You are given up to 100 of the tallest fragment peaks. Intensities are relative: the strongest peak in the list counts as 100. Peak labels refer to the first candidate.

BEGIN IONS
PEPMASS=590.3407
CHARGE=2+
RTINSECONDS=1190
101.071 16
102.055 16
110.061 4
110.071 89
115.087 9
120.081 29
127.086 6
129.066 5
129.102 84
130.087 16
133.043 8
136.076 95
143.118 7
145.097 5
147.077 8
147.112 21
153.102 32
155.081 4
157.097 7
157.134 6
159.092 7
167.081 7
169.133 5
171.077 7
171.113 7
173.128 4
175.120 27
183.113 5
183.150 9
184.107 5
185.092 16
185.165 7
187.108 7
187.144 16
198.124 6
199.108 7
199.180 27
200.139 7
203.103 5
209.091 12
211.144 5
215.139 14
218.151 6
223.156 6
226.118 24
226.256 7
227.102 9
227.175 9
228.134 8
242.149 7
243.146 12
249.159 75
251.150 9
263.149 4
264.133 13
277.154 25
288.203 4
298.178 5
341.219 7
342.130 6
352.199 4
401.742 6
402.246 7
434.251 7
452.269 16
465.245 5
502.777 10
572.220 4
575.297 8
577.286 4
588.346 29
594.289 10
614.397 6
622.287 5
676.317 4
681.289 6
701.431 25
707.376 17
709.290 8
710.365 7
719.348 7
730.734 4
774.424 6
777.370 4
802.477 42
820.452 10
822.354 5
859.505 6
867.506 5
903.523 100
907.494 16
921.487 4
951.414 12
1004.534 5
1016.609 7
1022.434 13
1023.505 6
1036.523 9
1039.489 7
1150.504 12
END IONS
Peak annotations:
903.523	y7
136.076	imm. Y
249.159	a2
802.477	y6
588.346	y4
175.120	y1
277.154	b2
701.431	y5
452.269	y7(2+)
402.246	y3
1016.609	y8
401.742	y6(2+)
288.203	y2
Likeliest peptide: YLTTLK(cm)NLR
Match probability: 75%
Other contenders: n/a
Observed mass: 1178.667 Da

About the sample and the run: Proteins were cut into peptides with trypsin. The instrument in this experiment was Orbitrap Exploris 480.